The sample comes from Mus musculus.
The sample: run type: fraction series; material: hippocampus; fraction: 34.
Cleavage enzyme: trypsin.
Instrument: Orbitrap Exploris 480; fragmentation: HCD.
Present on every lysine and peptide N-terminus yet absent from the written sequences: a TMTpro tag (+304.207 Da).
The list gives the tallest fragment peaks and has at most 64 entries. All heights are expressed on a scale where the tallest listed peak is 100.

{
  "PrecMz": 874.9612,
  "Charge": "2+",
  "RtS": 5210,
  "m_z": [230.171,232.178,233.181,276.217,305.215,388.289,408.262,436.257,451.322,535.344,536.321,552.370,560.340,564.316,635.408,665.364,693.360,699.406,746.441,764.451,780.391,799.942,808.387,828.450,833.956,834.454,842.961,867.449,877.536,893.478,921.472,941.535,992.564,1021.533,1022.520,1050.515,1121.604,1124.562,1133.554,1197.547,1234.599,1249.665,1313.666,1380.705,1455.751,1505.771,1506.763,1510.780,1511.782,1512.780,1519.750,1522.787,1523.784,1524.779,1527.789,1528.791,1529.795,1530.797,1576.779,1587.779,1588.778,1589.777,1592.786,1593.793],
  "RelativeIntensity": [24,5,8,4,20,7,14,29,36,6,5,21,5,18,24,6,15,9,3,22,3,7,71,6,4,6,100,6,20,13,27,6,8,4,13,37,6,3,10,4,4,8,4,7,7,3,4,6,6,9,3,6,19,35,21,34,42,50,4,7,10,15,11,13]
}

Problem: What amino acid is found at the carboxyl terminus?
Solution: Lysine, K.

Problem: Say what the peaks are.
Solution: 451.322 is y1, 552.370 is y2, 699.406 is y3, 828.450 is y4, 941.535 is y5, 1313.666 is y8, 436.257 is b1, 564.316 is b2, 693.360 is b3, 808.387 is b4, 921.472 is b5, 1050.515 is b6, 1197.547 is b7, 535.344 is y2-NH3, 635.408 is y3-CH4SO, 764.451 is y4-CH4SO, 877.536 is y5-CH4SO, 992.564 is y6-CH4SO, 1121.604 is y7-CH4SO, 1249.665 is y8-CH4SO, 1133.554 is b7-CH4SO, 1234.599 is b8-CH4SO, 408.262 is a1, 536.321 is a2, 665.364 is a3, 780.391 is a4, 893.478 is a5, 1022.520 is a6, 842.961 is prec-CH4SO++, 305.215 is cleaved tag

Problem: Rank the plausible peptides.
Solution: MQEDIEM[Oxidation]TK 99%

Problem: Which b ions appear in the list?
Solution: b1, b2, b3, b4, b5, b6 and b7.

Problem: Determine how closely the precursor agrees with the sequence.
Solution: The theoretical value, m/z 874.9564, yields a relative error of +5.5 ppm.

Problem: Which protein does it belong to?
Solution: Excitatory amino acid transporter 2 (Slc1a2, P43006), residues 509 to 517; the same sequence is also encoded elsewhere (other genes: 2).